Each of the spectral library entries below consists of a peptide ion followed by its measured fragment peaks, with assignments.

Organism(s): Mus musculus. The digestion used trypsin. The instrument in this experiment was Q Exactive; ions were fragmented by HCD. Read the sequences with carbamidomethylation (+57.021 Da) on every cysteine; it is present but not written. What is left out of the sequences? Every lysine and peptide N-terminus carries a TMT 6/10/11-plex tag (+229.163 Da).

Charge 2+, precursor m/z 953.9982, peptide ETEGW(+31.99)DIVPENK
• 110.07[11]
• 122.07[9]
• 175.12[4]
• 176.16[4]
• 186.15[5]
• 188.16[8]
• 193.11[5]
• 221.10[7]
• 230.11[8]
• 230.17[100] "tag ion"
• 313.24[5]
• 331.22[20] "a1"
• 336.13[11]
• 359.21[28] "b1"
• 376.28[24] "y1"
• 405.15[7]
• 432.27[5] "a2"
• 460.26[12] "b2"
• 473.29[8] "y2-NH3"
• 482.78[6]
• 490.32[31] "y2"
• 504.22[5]
• 530.30[5]
• 559.29[4]
• 561.31[10] "a3"
• 589.30[17] "b3"
• 619.36[4] "y3"
• 646.33[4] "b4"
• 663.35[16]
• 716.41[90] "y4"
• 735.37[7]
• 815.48[11] "y5"
• 856.43[4]
• 864.39[6] "b5"
• 928.57[8] "y6"
• 945.49[4]
• 979.42[61] "b6"
• 1064.51[3] "a7"
• 1092.51[16] "b7"
• 1191.58[14] "b8"
Certainty: 0.90

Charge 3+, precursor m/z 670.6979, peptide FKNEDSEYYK
• 110.07[17]
• 124.09[7]
• 136.08[14] "imm Y"
• 173.15[6]
• 175.12[13]
• 175.16[6]
• 176.16[9]
• 186.15[7]
• 188.16[10]
• 230.17[100] "tag ion"
• 248.18[5]
• 304.16[8]
• 349.24[6] "a1"
• 353.75[6]
• 376.28[36] "y1"
• 377.24[9] "b1"
• 410.78[7]
• 475.30[12]
• 489.29[14] "b4++"
• 491.30[4]
• 510.82[7]
• 539.34[31] "y2"
• 546.81[63] "b5++"
• 590.32[5] "b6++"
• 631.38[4]
• 640.85[15]
• 654.85[18] "b7++"
• 702.40[14] "y3"
• 722.38[6]
• 736.38[7] "b8++"
• 872.52[6]
• 875.41[6]
• 917.97[6]
• 918.48[30] "y5"
• 926.48[11]
• 926.98[16]
• 927.48[30]
• 935.48[11]
• 937.49[8]
• 1092.61[7] "b5"
Certainty: 0.99